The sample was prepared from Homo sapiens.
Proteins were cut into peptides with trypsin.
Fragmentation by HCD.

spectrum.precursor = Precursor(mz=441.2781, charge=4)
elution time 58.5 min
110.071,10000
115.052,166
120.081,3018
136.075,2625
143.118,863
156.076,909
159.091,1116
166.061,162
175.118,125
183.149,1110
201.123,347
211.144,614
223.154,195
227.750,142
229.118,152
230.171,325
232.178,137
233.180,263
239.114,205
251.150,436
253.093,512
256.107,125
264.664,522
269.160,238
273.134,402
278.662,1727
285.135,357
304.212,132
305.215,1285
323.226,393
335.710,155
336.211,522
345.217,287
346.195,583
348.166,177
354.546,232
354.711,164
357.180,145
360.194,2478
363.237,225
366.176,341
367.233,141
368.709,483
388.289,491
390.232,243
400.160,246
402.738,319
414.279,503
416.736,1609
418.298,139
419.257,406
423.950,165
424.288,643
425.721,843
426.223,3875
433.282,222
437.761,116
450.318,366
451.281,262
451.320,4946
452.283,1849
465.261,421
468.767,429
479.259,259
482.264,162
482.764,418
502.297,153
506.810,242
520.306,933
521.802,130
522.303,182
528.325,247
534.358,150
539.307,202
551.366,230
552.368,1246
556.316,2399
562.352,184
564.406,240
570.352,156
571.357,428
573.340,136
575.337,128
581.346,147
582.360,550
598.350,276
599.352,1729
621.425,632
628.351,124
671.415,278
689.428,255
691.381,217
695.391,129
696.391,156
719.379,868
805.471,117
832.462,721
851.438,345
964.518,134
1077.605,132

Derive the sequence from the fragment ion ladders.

The 4+ precursor at m/z 441.2781 corresponds to a neutral mass of 1761.083 Da.

From a start of water plus a proton (19.018), the y ions read from the C-terminal end:
y1 451.320: +432.302 = K(+304.21)
y2 564.406: +113.086 = L/I
y3 621.425: +57.019 = G
Subtracting the last y ion from MH+: 1140.67 = an unread stretch

b series, reading in from the N-terminus, initial value a proton (1.007):
b1 419.257: +418.250 = N with the terminal +304.21
b2 556.316: +137.059 = H
b3 719.379: +163.063 = Y
b4 832.462: +113.083 = L/I

Joining the ladders at b 832.462 and y 621.425: 309.21 = an unread stretch

Combined: (+304.21)-NHYL[309.21 Da]GLK(+304.21). These steps give only the mass of each gap. I and L are not distinguished.

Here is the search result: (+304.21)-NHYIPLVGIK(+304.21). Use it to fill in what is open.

309.21 Da is PLV, whose residues add up to 309.205.
The whole peptide comes to 1761.080 Da, against 1761.083 measured.

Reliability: almost certain, 99%
Assignments:
110.071: Imm-H
136.075: Imm-Y
183.149: IP-CO internal
211.144: IP internal
278.662: b2(2+)
305.215: tag ion
360.194: b3(2+)
367.233: PLVG internal
416.736: b4(2+)
419.257: b1
451.320: y1
465.261: b5(2+)
521.802: b6(2+)
528.325: a2
556.316: b2
564.406: y2
621.425: y3
691.381: a3
719.379: b3
832.462: b4